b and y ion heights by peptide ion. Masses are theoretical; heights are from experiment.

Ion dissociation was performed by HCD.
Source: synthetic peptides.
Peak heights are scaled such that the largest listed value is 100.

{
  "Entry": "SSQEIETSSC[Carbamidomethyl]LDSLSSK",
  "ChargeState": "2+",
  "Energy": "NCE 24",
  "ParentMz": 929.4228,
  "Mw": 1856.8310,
  "peaks": [[147.113,3,"y1"],[175.071,1,"b2"],[234.145,8,"y2"],[303.130,8,"b3"],[321.177,25,"y3"],[432.173,62,"b4"],[434.261,6,"y4"],[521.293,16,"y5"],[545.257,29,"b5"],[636.320,15,"y6"],[674.299,16,"b6"],[749.404,7,"y7"],[775.347,10,"b7"],[842.391,9,"y15²⁺"],[862.379,4,"b8"],[909.435,18,"y8"],[996.467,37,"y9"],[1083.499,46,"y10"],[1184.546,65,"y11"],[1313.589,100,"y12"],[1337.553,3,"b12"],[1426.673,34,"y13"],[1537.669,4,"b14"],[1555.716,16,"y14"]]
}

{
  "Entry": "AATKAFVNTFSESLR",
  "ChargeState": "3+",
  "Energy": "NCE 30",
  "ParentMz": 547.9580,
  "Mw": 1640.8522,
  "peaks": [[143.081,9,"b2"],[175.119,6,"y1"],[244.129,2,"b3"],[288.203,3,"y2"],[296.158,2,"y5²⁺"],[369.693,4,"y6²⁺"],[372.224,1,"b4"],[375.235,14,"y3"],[402.224,3,"b8²⁺"],[443.261,3,"b5"],[452.748,6,"b9²⁺"],[504.278,22,"y4"],[590.330,11,"b6"],[591.310,100,"y5"],[689.398,15,"b7"],[738.378,27,"y6"],[750.396,5,"y13²⁺"],[803.441,9,"b8"],[839.426,8,"y7"],[904.489,7,"b9"],[953.469,3,"y8"]]
}

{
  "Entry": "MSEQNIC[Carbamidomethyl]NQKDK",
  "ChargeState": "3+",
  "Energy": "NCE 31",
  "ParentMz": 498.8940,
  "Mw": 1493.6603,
  "peaks": [[147.113,9,"y1"],[219.080,12,"b2"],[262.140,13,"y2"],[348.122,1,"b3"],[390.235,7,"y3"],[396.687,7,"y6²⁺"],[453.229,5,"y7²⁺"],[476.181,2,"b4"],[510.251,12,"y8²⁺"],[518.293,4,"y4"],[574.280,21,"y9²⁺"],[590.224,5,"b5"],[632.336,13,"y5"],[638.801,21,"y10²⁺"],[682.317,100,"y11²⁺"],[703.308,1,"b6"],[792.367,32,"y6"],[905.451,9,"y7"],[1019.494,12,"y8"],[1147.552,3,"y9"]]
}

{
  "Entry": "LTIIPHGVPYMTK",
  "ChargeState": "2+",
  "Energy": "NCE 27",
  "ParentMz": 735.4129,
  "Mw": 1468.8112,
  "peaks": [[147.113,5,"y1"],[215.139,9,"b2"],[248.160,4,"y2"],[328.223,17,"b3"],[441.307,8,"b4"],[466.737,10,"y8²⁺"],[515.263,35,"y9²⁺"],[571.805,10,"y10²⁺"],[628.347,5,"y11²⁺"],[639.317,21,"y5"],[678.871,4,"y12²⁺"],[795.407,13,"y7"],[831.509,7,"b8"],[932.466,7,"y8"],[1029.519,100,"y9"],[1091.625,2,"b10"],[1142.603,5,"y10"],[1222.665,4,"b11"],[1255.687,4,"y11"]]
}

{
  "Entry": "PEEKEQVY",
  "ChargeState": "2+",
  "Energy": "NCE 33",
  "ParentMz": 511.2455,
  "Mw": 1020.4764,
  "peaks": [[182.081,100,"y1"],[227.103,66,"b2"],[281.150,25,"y2"],[307.145,8,"b5²⁺"],[356.145,34,"b3"],[371.174,18,"b6²⁺"],[398.198,94,"y6²⁺"],[409.208,3,"y3"],[420.709,45,"b7²⁺"],[484.240,20,"b4"],[613.283,24,"b5"],[666.346,14,"y5"],[741.341,61,"b6"],[795.388,33,"y6"],[840.410,32,"b7"],[924.431,33,"y7"]]
}

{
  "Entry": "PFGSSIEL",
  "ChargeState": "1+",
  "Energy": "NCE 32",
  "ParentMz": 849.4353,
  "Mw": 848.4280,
  "peaks": [[132.102,3,"y1"],[245.128,73,"b2"],[261.145,14,"y2"],[302.150,100,"b3"],[374.229,7,"y3"],[389.182,98,"b4"],[476.214,73,"b5"],[589.298,26,"b6"],[718.341,31,"b7"],[752.383,11,"y7"]]
}

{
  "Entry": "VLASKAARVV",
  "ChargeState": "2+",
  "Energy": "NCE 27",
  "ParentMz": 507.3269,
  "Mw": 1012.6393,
  "peaks": [[118.086,1,"y1"],[213.160,46,"b2"],[217.155,1,"y2"],[284.197,16,"b3"],[322.216,5,"y6²⁺"],[365.732,15,"y7²⁺"],[371.229,8,"b4"],[373.256,3,"y3"],[399.253,14,"b8²⁺"],[401.251,100,"y8²⁺"],[444.293,13,"y4"],[448.787,19,"b9²⁺"],[457.793,74,"y9²⁺"],[499.324,6,"b5"],[515.330,53,"y5"],[570.361,5,"b6"],[641.398,1,"b7"],[643.425,17,"y6"],[730.457,31,"y7"],[797.499,1,"b8"],[801.494,59,"y8"],[914.578,2,"y9"]]
}